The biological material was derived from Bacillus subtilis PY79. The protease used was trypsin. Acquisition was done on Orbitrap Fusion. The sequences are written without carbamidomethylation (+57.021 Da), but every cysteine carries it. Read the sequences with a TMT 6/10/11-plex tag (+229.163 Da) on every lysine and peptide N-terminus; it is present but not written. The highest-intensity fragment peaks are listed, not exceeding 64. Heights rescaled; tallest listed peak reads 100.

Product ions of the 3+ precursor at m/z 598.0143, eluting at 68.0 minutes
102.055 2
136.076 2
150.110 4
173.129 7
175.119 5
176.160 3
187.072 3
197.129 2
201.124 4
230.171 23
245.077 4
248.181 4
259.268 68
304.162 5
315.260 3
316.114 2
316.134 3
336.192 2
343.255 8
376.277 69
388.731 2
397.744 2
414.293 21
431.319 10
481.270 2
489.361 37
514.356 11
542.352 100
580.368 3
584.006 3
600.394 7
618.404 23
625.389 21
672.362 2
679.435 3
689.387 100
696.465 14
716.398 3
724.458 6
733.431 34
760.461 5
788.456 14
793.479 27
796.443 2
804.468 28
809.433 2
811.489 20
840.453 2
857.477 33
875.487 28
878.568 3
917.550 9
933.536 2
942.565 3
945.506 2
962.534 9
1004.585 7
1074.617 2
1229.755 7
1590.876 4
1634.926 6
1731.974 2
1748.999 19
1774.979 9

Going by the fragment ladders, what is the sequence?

The 3+ precursor ion, m/z 598.0143, has neutral mass 1791.021 Da.

Stepping through the y ions from the C-terminus, beginning from water plus a proton (19.018):
y1 376.277: +357.259 = K(+229.16)
y2 489.361: +113.084 = L/I
y3 618.404: +129.043 = E
y4 733.431: +115.027 = D
y5 804.468: +71.037 = A
y6 917.550: +113.082 = L/I
y7 1004.585: +87.035 = S
What is left from the last y ion to MH+: 787.44 = a gap of unknown composition

Take a proton (1.007) as the start and read the b series from the N-terminus:
b1 343.255: +342.248 = L/I with the terminal +229.16
b2 414.293: +71.038 = A
b3 542.352: +128.059 = Q
b4 689.387: +147.035 = M(+15.99)
b5 788.456: +99.069 = V
b6 875.487: +87.031 = S

The peptide in the match is LAQM[+15.9949]VSLADEIK, at 1791.022 Da by calculation. Telling L from I takes more than these masses.

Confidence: 99%
Annotation:
  102.055 imm E
  173.129 SL-CO internal
  187.072 AD internal
  201.124 SL internal
  230.171 intact tag
  245.077 DE internal
  315.260 a1
  316.114 ADE internal
  343.255 b1
  376.277 y1
  414.293 b2
  489.361 y2
  514.356 a3
  542.352 b3
  600.394 y3-H2O
  618.404 y3
  625.389 b4-CH4SO
  672.362 b4-NH3
  689.387 b4
  716.398 y4-NH3
  724.458 b5-CH4SO
  733.431 y4
  760.461 a5
  788.456 b5
  804.468 y5
  811.489 b6-CH4SO
  857.477 b6-H2O
  875.487 b6
  917.550 y6
  1004.585 y7